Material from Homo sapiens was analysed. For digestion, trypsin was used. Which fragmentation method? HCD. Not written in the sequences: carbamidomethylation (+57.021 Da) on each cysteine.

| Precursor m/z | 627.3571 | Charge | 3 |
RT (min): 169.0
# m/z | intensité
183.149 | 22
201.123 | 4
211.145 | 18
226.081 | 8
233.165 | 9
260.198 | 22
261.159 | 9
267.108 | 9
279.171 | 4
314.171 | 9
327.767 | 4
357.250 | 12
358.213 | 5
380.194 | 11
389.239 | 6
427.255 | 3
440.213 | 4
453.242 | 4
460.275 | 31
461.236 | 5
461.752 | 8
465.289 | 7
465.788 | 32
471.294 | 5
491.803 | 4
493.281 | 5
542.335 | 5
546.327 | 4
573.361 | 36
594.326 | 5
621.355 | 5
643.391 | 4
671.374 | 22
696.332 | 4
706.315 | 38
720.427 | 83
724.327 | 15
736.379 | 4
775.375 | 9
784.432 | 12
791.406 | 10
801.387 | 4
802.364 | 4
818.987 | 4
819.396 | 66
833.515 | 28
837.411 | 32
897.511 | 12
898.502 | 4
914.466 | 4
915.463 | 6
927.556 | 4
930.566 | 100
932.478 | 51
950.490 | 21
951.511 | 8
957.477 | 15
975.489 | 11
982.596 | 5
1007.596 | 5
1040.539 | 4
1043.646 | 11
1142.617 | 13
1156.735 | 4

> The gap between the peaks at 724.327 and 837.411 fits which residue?
The residue mass of leucine or isoleucine (L/I) is 113.084, which matches the gap of 113.084.

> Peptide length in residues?
Residue count: 16.

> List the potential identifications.
- ENTIEHLLPLFLAQ[Deamidated]LK [0.99]

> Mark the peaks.
  183.149 int(LP-CO)
  211.145 int(LP)
  226.081 b2-H2O
  233.165 int(LF-CO)
  260.198 y2
  261.159 int(LF)
  267.108 int(EH)
  314.171 int(LAQ[Deamidated])
  358.213 int(PLF)
  380.194 int(IEH)
  389.239 y3
  427.255 int(LAQ[Deamidated]L)
  440.213 b4-H2O
  460.275 y4
  461.236 int(FLAQ[Deamidated])
  465.788 y8^2
  471.294 int(LPLF)
  493.281 int(IEHL)
  542.335 int(PLFLA)
  546.327 y14^3
  573.361 y5
  621.355 prec-H2O^3
  671.374 int(PLFLAQ[Deamidated])
  696.332 a6
  706.315 b6-H2O
  720.427 y6
  724.327 b6
  818.987 y14^2
  819.396 b7-H2O
  833.515 y7
  837.411 b7
  930.566 y8
  932.478 b8-H2O
  950.490 b8
  1043.646 y9
  1142.617 b10-H2O
  1156.735 y10